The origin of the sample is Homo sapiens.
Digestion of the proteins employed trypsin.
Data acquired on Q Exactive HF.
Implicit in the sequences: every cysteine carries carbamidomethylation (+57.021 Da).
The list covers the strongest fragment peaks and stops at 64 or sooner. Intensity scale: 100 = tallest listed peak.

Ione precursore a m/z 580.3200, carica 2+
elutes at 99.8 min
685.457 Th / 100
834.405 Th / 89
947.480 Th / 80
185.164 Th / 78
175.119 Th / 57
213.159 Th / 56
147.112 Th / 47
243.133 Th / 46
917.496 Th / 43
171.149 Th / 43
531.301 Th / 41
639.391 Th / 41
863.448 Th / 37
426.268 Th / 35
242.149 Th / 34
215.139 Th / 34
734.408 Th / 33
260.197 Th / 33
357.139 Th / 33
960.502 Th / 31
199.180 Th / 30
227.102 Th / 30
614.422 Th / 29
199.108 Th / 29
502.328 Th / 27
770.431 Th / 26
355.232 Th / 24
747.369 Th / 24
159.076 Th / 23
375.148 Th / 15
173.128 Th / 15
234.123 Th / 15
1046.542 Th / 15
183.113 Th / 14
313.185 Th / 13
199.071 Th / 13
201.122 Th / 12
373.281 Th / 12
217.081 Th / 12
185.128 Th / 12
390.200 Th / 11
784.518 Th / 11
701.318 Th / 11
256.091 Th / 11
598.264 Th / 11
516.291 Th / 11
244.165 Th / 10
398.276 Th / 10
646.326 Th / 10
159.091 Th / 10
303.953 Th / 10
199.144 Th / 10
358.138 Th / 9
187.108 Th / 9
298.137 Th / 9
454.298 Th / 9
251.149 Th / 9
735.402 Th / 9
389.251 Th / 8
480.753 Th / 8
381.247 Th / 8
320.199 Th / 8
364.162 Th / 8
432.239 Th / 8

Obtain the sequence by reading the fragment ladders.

Converting the precursor at m/z 580.3200 (2+) to neutral mass gives 1158.625 Da.

y series, reading in from the C-terminus, initial value water plus a proton (19.018):
y1 175.119: +156.101 = R
y3 389.251: +214.132 = possibly L/I + T
y4 502.328: +113.077 = L/I
y5 639.391: +137.063 = H
y6 770.431: +131.040 = M
y7 917.496: +147.065 = F
y8 1046.542: +129.046 = E
From the last y ion to the intact peptide (MH+): 113.09 = L/I

b ladder, read from the N-terminal end, beginning with a proton (1.007):
b2 243.133: +242.126 = possibly E + L/I, or K + N
b3 390.200: +147.067 = F

Together the steps give LEFMHL<214.132>R, with each open stretch written as its mass. L = Leu or Ile.

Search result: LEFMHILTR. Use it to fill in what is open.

LT weighs 214.132, for the gap of 214.132.
Whole peptide: calculated 1158.622 Da, measured 1158.625.

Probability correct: 0.99
Annotation: 175.119 -> y1; 215.139 -> a2; 243.133 -> b2; 320.199 -> y5^2+; 389.251 -> y3; 390.200 -> b3; 502.328 -> y4; 639.391 -> y5; 770.431 -> y6; 917.496 -> y7; 1046.542 -> y8